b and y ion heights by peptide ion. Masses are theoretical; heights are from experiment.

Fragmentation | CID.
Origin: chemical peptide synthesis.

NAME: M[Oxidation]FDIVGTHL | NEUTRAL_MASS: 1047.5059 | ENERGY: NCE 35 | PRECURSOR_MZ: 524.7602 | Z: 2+
m/z              интенсивность %  отнесение
269.161          18               y2
295.111          33               b2
320.195          2                y6(2+)
370.208          8                y3
377.708          3                y7(2+)
410.138          50               b3
427.230          100              y4
451.243          14               y8(2+)
459.213          45               b8(2+)
622.291          36               b5
639.382          34               y6
679.312          3                b6
754.409          72               y7
780.360          3                b7
901.478          7                y8
917.419          9                b8

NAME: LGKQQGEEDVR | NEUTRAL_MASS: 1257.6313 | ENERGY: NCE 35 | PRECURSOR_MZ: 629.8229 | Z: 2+
m/z              интенсивность %  отнесение
274.187          64               y2
299.208          15               b3
352.664          1                y6(2+)
371.198          1                b7(2+)
389.214          18               y3
427.266          50               b4
480.723          4                y8(2+)
493.233          3                b9(2+)
518.257          29               y4
542.767          2                b10(2+)
544.770          61               y9(2+)
555.325          30               b5
573.281          75               y10(2+)
612.346          34               b6
647.299          13               y5
704.321          100              y6
741.389          13               b7
832.380          52               y7
870.432          9                b8
960.438          74               y8
985.458          62               b9
1084.527         14               b10
1088.533         3                y9

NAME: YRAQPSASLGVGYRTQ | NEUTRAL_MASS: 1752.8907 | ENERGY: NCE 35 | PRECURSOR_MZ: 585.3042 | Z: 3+
m/z              интенсивность %  отнесение
248.124          8                y2
284.148          2                y4(2+)
308.664          1                b5(2+)
320.172          2                b2
362.193          7                y6(2+)
391.209          10               b3
404.225          13               y3
431.214          5                b8(2+)
447.246          4                y8(2+)
487.756          30               b9(2+)
490.762          6                y9(2+)
516.267          28               b10(2+)
519.267          15               b4
526.280          13               y10(2+)
565.801          100              b11(2+)
567.289          94               y4
569.796          39               y11(2+)
594.312          48               b12(2+)
616.320          4                b5
618.323          6                y12(2+)
624.310          82               y5
675.844          27               b13(2+)
682.352          7                y13(2+)
703.352          12               b6
723.378          17               y6
753.894          62               b14(2+)
774.389          6                b7
780.400          31               y7
795.921          6                y15(2+)
804.418          46               b15(2+)
861.421          3                b8
893.484          2                y8
974.505          5                b9
1031.527         5                b10

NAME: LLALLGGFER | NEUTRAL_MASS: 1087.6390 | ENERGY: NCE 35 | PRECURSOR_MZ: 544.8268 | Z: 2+
m/z              интенсивность %  отнесение
227.175          13               b2
298.213          19               b3
304.162          2                y2
339.682          2                y6(2+)
411.297          29               b4
431.743          5                y8(2+)
451.230          4                y3
508.251          19               y4
524.381          47               b5
565.273          100              y5
581.402          11               b6
638.424          3                b7
678.357          42               y6
785.492          2                b8
791.441          14               y7
862.478          41               y8
914.535          2                b9

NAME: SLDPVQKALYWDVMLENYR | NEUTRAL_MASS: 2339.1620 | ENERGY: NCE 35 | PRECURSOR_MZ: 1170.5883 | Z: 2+
m/z              интенсивность %  отнесение
452.225          3                y3
512.271          1                b5
581.268          4                y4
640.330          4                b6
694.352          5                y5
694.819          2                y10(2+)
768.425          2                b7
825.392          9                y6
839.462          6                b8
850.927          3                y13(2+)
914.956          4                y14(2+)
924.461          19               y7
952.546          7                b9
1013.017         100              y16(2+)
1039.488         12               y8
1070.530         6                y17(2+)
1115.609         6                b10
1225.567         22               y9
1301.689         4                b11
1388.630         23               y10
1416.716         7                b12
1501.714         17               y11
1515.784         2                b13
1572.752         23               y12
1646.825         2                b14
1700.846         6                y13
1759.909         1                b15
1828.905         2                y14
1888.951         2                b16

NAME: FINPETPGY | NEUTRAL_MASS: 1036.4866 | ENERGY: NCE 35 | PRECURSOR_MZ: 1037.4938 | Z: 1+
m/z              интенсивность %  отнесение
336.155          5                y3
375.203          6                b3
437.203          7                y4
566.246          3                y5
601.298          5                b5
663.298          42               y6
702.346          100              b6
777.341          18               y7
799.398          2                b7
856.420          23               b8

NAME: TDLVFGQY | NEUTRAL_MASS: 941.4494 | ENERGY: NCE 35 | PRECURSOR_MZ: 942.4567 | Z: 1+
m/z              интенсивность %  отнесение
310.140          4                y2
330.166          8                b3
367.161          4                y3
429.234          15               b4
514.230          63               y4
576.303          38               b5
613.298          20               y5
633.324          16               b6
726.382          26               y6
761.383          100              b7